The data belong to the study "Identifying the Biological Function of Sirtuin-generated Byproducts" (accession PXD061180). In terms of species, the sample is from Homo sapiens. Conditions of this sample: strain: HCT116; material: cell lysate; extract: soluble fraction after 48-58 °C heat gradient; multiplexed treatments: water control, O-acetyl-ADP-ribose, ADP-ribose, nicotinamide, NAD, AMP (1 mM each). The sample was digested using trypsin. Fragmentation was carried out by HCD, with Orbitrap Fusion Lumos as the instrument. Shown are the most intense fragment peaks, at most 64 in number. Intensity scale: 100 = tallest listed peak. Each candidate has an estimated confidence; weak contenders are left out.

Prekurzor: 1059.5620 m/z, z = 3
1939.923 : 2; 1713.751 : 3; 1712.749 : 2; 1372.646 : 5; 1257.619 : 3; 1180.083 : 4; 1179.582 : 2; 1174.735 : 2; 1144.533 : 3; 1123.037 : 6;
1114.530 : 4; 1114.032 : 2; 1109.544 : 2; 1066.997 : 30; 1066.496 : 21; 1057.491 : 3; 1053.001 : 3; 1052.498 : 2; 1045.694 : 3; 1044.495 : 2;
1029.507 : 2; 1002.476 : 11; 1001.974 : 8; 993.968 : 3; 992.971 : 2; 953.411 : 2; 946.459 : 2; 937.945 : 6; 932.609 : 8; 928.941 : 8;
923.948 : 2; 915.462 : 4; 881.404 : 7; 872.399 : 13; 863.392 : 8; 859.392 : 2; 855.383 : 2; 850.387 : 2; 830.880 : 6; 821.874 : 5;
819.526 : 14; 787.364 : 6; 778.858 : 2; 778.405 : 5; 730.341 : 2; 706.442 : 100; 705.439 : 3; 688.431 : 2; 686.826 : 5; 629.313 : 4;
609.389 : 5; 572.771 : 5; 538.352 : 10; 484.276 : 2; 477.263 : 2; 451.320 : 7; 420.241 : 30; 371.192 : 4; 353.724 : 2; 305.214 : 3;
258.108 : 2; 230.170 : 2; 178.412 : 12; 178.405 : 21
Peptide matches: {"(tmtpro)-N(deam)GPGFHNDIDSNSTIQEILIPASK(tmtpro)": 0.99}
Protein match: Far upstream element-binding protein 3 (FUBP3, Q96I24); Location: 150-173; Organism: Homo sapiens; Order taken from the database: P3-F5
Labelled peaks:
mz,ion
451.320,y1
538.352,y2
609.389,y3
706.442,y4
353.724,y4(2+)
819.526,y5
932.609,y6
1045.694,y7
1174.735,y8
420.241,b1
477.263,b2
778.405,b5
915.462,b6
1029.507,b7
1144.533,b8
572.771,b8(2+)
1257.619,b9
629.313,b9(2+)
1372.646,b10
686.826,b10(2+)
730.341,b11(2+)
787.364,b12(2+)
830.880,b13(2+)
881.404,b14(2+)
937.945,b15(2+)
1001.974,b16(2+)
1066.496,b17(2+)
1123.037,b18(2+)
1179.582,b19(2+)
688.431,y4-H2O
778.858,b12-NH3(2+)
821.874,b13-H2O(2+)
872.399,b14-H2O(2+)
928.941,b15-H2O(2+)
992.971,b16-H2O(2+)
1057.491,b17-H2O(2+)
1114.032,b18-H2O(2+)
1114.530,b18-NH3(2+)
258.108,internal-QE
371.192,internal-IQE
484.276,internal-IQEI
305.214,cleaved tag
1002.476,b16(2+) iso1
1066.997,b17(2+) iso1
1180.083,b19(2+) iso1